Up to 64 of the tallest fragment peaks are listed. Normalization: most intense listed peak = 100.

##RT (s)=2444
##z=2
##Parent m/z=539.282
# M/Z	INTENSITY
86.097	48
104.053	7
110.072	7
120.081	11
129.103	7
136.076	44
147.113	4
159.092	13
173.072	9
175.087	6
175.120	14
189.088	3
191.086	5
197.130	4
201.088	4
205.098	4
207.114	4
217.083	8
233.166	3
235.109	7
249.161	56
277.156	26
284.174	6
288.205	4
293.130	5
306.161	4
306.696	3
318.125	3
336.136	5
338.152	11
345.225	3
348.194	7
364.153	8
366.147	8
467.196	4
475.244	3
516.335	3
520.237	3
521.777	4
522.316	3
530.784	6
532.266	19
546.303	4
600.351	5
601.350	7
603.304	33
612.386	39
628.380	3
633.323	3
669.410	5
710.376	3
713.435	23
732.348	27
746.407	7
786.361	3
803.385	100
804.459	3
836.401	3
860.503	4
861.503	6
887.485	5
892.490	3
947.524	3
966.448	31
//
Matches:
* MSLAMFLHK	highly likely
Elemental formula: C49H80N12O11S2; Calculated monoisotopic mass: 1076.5511 Da; Intensity explained: 14%; Backbone bonds with an ion: 3 of 8; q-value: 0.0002; Neutral mass: 1076.549 Da; Order not shown by the fragments: M1-L3, A4-L7
Fragment assignments:
- immonium L/I, 86.097
- immonium F, 120.081
- immonium M, 104.053
- immonium H, 110.072
- y1-H2O+, 129.103
- y6+, 746.407
- y2+, 284.174
- a2+, 191.086
- y1+, 147.113

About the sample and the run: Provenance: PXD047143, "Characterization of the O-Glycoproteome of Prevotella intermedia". Source species: Prevotella intermedia ATCC 25611 = DSM 20706. Proteins were cut into peptides with trypsin. The instrument used was Orbitrap Fusion Lumos.